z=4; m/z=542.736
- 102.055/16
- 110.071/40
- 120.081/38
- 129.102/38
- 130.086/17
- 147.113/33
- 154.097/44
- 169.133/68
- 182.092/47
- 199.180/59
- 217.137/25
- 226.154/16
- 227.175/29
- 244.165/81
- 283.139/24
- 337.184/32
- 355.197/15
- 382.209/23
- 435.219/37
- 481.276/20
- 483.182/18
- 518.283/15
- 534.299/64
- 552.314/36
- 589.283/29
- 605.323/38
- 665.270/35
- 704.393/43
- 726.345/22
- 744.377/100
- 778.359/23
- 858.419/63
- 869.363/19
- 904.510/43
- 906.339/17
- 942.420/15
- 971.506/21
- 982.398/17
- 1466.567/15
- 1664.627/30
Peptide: LMDRFDFGEDSEHSEEPK
Posterior probability: 0.90
Modifications: none
Elemental formula: C92H134N24O35S
Cleavages seen: 6 of 17
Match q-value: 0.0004
Observed mass: 2166.915 Da
Stretches of unproven order: L1-D6, F7-D10, S11-E12, S14-E16
Explained peaks: 244.165 = y2 | 110.071 = H immonium | 129.102 = y1-H2O | 120.081 = F immonium | 147.113 = y1 | 589.283 = y5 | 217.137 = a2 | 778.359 = b6 | 726.345 = y6 | 483.182 = int(EHSE) | 130.086 = y1-NH3 | 102.055 = E immonium | 226.154 = y2-H2O | 942.420 = y8 | 355.197 = y3-H2O

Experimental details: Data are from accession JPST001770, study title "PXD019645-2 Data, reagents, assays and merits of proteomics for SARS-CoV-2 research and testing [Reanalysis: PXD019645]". Cleaved with trypsin. For these measurements the instrument was Orbitrap Fusion Lumos.